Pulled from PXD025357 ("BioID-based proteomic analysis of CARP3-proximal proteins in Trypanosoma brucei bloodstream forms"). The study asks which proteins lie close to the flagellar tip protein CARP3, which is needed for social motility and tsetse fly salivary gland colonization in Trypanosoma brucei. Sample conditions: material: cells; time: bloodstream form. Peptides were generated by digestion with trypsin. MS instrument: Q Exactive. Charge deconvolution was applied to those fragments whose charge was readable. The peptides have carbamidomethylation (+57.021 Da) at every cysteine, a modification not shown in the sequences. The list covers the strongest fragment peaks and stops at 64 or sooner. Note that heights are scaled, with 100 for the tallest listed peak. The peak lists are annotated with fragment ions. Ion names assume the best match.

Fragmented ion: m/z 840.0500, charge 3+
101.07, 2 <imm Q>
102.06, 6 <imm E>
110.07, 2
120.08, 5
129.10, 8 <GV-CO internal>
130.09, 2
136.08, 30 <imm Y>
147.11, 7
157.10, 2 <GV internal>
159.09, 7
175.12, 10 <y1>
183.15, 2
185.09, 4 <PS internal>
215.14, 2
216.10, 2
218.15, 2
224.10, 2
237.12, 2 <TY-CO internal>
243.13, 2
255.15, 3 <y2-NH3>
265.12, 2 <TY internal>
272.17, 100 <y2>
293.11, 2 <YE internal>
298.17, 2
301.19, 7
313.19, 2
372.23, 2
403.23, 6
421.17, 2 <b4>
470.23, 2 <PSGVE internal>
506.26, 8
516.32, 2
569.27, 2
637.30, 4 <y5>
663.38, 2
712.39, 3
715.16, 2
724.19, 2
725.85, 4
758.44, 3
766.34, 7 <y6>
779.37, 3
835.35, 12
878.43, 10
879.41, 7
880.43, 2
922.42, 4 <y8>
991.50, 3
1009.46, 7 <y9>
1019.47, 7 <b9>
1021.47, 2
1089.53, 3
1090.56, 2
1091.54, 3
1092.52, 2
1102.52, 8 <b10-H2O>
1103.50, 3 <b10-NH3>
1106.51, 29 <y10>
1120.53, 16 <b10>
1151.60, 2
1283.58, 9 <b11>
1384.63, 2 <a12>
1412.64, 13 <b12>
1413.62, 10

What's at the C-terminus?
Arginine (R)

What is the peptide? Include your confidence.
* (-17.03)-QPDPIDRDVTYEPSGVESYDPR, probability 99%

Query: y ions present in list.
y1, y2, y5, y6, y8, y9 and y10.

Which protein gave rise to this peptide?
Acetyl-CoA carboxylase, putative (Tb08.10K10.720, Q57YR7), residues 1773 to 1794.

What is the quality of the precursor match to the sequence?
A theoretical m/z of 840.0505 puts the error at -0.6 ppm.